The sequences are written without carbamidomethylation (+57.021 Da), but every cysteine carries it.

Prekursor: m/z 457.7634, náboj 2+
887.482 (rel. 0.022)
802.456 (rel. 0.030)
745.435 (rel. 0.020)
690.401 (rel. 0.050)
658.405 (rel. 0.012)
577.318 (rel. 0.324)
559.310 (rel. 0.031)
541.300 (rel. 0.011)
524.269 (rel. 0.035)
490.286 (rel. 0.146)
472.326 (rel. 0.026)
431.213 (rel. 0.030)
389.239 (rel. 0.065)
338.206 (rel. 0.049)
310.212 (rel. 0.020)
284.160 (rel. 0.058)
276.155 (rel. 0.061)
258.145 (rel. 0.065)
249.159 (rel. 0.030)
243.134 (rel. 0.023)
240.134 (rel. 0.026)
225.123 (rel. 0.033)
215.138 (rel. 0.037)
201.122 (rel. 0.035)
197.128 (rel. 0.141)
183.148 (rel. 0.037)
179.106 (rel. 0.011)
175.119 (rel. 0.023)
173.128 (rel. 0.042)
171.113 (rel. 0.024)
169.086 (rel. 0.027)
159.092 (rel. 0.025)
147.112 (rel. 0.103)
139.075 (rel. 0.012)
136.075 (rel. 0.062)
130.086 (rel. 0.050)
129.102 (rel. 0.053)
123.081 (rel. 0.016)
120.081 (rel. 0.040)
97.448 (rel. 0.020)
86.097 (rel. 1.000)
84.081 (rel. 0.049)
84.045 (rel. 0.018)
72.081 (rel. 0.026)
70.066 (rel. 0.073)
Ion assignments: 86.097 (L/I immonium) | 577.318 (y5+) | 490.286 (y4+) | 197.128 (a2+) | 147.112 (y1+) | 258.145 (y2-H2O+) | 389.239 (y3+) | 276.155 (y2+) | 129.102 (y1-H2O+) | 130.086 (y1-NH3+) | 690.401 (y6+) | 338.206 (b3+) | 84.081 (K-NH3 immonium) | 173.128 (internal-LS-CO) | 215.138 (internal-TL) | 201.122 (internal-LS) | 225.123 (b2+) | 559.310 (y5-H2O+) | 431.213 (internal-STLE) | 243.134 (internal-LE) | 310.212 (a3+) | 84.045 (a1+)
Call: [Gln->pyro-Glu]-QLLSTLEK [0.99]
Mods: cyclisation to pyroglutamate on the N-terminus | Chemical formula: C41H71N9O14 | Calculated monoisotopic mass: 913.5120 Da | Mass error: +0.2 ppm | Intensity explained: 78% | Bond coverage: 6 of 7 | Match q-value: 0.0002 | From protein: Myosin-14 (Myh14, Q6URW6) | Protein positions: 1462-1469 | Observed mass: 913.512 Da | Order not fixed by the main ion series: Q1-L2

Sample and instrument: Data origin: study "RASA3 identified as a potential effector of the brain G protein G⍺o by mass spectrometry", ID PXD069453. The sample was taken from Mus musculus. The sample: material: whole brain lysate immunoprecipitate; treatment: control IgG IP; extract: gel plug in-gel tryptic digest. Digest: trypsin. Mass spectrometer: Q Exactive Plus.